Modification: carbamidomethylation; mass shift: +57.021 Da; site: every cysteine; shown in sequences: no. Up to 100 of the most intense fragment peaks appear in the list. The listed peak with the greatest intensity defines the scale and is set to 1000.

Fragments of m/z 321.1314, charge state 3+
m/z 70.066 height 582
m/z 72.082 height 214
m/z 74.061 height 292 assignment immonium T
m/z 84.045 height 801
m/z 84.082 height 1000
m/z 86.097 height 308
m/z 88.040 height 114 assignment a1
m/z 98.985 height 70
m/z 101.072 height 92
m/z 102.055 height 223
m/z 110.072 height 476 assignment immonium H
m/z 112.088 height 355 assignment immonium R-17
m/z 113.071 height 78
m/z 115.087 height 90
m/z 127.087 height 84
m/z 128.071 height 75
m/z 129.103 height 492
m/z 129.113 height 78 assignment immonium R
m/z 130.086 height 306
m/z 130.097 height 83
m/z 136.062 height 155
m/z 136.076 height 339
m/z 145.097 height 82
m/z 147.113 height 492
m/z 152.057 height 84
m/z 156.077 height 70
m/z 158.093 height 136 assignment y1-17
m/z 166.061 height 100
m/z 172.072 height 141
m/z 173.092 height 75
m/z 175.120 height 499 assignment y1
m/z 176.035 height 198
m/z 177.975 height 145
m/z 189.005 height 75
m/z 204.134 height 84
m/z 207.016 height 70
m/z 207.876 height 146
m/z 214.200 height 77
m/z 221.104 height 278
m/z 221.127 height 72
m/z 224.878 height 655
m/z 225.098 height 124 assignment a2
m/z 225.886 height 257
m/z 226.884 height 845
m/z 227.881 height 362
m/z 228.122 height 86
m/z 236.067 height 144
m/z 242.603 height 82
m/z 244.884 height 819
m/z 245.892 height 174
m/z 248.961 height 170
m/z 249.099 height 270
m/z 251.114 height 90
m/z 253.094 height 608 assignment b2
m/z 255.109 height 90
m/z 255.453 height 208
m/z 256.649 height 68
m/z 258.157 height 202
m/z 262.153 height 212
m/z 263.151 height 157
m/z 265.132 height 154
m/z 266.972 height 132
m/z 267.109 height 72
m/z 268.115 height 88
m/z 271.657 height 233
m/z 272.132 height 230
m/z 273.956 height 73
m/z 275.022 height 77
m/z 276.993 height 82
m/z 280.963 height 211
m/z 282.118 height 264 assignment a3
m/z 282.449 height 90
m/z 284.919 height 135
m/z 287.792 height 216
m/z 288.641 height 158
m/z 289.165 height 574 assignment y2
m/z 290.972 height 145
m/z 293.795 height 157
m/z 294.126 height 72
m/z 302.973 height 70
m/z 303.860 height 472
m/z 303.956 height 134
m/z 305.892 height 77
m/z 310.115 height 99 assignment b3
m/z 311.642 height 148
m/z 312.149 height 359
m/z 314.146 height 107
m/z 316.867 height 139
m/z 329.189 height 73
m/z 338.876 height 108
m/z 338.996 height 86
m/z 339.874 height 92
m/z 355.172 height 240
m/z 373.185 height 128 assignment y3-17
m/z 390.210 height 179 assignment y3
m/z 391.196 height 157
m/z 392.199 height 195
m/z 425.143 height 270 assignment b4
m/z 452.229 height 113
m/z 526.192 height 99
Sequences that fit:
* DHGDM(ox)TNR 99%
Share of listed intensity explained: 20%; Backbone bonds with an ion: 6 of 7; Protein: Pre-mRNA-processing-splicing factor 8 (PRPF8, Q6P2Q9); Position in protein: 72-79; Taxon: Homo sapiens; Precursor neutral mass: 960.372 Da; Order not fixed by the main ion series: D1-H2

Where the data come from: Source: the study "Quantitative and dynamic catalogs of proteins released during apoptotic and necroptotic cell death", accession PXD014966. This one is from Homo sapiens. Sample details: time: 7 h; method: label-free. Protein digestion was performed with trypsin. Precursor fragmentation: HCD.